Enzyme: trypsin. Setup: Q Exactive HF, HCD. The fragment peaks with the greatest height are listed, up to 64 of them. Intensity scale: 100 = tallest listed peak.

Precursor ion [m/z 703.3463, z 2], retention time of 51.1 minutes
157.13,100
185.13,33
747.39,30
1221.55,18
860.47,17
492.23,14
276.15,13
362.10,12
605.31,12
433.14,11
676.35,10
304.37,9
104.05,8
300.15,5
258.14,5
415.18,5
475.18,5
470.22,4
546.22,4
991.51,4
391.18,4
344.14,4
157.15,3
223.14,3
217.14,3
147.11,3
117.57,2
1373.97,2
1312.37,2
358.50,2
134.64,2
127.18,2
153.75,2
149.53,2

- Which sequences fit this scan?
  AIDDMIAALTDEK, probability 99%

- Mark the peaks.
  104.05 (immonium M), 147.11 (y1), 157.13 (a2), 185.13 (b2), 258.14 (y2-H2O), 276.15 (y2), 300.15 (b3), 362.10 (internal-DDM), 391.18 (y3), 415.18 (b4), 475.18 (internal-IDDM), 492.23 (y4), 546.22 (b5), 605.31 (y5), 676.35 (y6), 747.39 (y7), 860.47 (y8), 991.51 (y9), 1221.55 (y11)

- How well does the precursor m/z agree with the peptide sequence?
  The m/z calculates to 703.3476, so the error is -1.8 ppm.